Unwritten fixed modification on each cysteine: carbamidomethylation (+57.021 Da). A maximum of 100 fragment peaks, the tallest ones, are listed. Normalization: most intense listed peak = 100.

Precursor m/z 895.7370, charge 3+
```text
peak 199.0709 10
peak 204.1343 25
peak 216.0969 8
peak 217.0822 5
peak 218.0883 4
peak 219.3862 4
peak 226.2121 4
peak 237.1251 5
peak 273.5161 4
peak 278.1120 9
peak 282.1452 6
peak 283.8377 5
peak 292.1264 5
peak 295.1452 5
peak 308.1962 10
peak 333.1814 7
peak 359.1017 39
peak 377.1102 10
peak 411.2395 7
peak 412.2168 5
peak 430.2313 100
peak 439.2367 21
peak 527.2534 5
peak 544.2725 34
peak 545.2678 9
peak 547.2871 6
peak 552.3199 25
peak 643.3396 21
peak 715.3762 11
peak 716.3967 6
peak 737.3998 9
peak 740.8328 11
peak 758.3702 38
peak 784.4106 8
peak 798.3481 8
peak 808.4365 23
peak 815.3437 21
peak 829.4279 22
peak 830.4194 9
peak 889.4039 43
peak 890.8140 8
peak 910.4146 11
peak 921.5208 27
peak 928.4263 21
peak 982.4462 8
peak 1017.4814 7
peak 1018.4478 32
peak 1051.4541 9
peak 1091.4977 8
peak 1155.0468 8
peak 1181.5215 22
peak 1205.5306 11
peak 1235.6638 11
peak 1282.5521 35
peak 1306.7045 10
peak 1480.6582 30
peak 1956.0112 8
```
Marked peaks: 204.13 = y2 +GK; 333.18 = y3 +E; 430.23 = y4 +P; 544.27 = y5 +N; 643.34 = y6 +V; 758.37 = y7 +D; 889.40 = y8 +M; 1018.45 = y9 +Q(deam); 1181.52 = y10 +Y; 1282.55 = y11 +T; 1480.66 = y13 +PT; 740.83 = y13^2; 1155.05 = y20^2; 217.08 = b2 +DT; 377.11 = b3 +C; 815.34 = b7; 928.43 = b8 +L; 1091.50 = b9 +Y; 1205.53 = b10 +N; 412.22 = y4-18; 527.25 = y5-17; 199.07 = b2-18; 359.10 = b3-18; 910.41 = b8-18; 278.11 = int. YN; 308.20 = int. PPL; 439.24 = int. PPLM; 552.32 = int. PPLML
Proposed peptide: DTCPPLMLYNPTTYQ(deam)MDVNPEGK
Estimated confidence: 99%
Alternatives: none close
Mods: deamidation on Q15
Elemental formula: C116H177N27O40S3
Share of listed intensity explained: 71%
Bond coverage: 16 of 22
Protein match: Epidermal growth factor receptor (EGFR, P00533)
Species: Homo sapiens
Precursor neutral mass: 2684.189 Da
Order not fixed by the main ion series: D1-T2, P4-M7, P11-T12, G22-K23

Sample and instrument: Biological source: Homo sapiens. Sample conditions: material: cells; genotype: EGFR Y998A; extract: EGFR immunoprecipitate; method: AP-MS, Q Exactive. Peptides were produced with trypsin as the protease. The method of fragmentation was HCD.